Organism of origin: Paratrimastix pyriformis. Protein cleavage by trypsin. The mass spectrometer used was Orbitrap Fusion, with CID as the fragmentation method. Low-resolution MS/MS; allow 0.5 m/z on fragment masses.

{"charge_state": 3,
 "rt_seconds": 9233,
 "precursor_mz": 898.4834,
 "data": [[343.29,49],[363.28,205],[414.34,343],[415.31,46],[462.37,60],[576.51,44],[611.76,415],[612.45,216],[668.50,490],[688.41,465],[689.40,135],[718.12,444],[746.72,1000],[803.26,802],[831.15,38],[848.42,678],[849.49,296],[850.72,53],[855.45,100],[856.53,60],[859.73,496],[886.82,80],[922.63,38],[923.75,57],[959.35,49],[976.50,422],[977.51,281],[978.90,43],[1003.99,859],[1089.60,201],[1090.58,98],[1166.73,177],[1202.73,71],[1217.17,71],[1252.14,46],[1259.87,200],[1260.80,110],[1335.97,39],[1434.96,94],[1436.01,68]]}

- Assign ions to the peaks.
  b_1 = 343.29 | y_3 = 363.28 | b_2 = 414.34 | b_2 13C = 415.31 | y_4 = 462.37 | b_9++ = 576.51 | b_11++ = 668.50 | y_6 = 688.41 | y_6 13C = 689.40 | b_12++ = 718.12 | b_13++ = 746.72 | b_14++ = 803.26 | y_7 = 848.42 | y_7 13C = 849.49 | b_6 = 855.45 | b_6 13C = 856.53 | b_15++ = 859.73 | b_16++ = 923.75 | y_8 = 976.50 | y_8 13C = 977.51 | b_17++ = 1003.99 | y_9 = 1089.60 | y_9 13C = 1090.58 | y_10 = 1202.73 | y_11 or b_22++ = 1259.87 | b_11 = 1335.97 | b_12 = 1434.96 | b_12 13C = 1436.01

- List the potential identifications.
  (tmt)-LAPPSC(cam)PAQALVGLLQC(cam)PEVTSR [firm, 99%]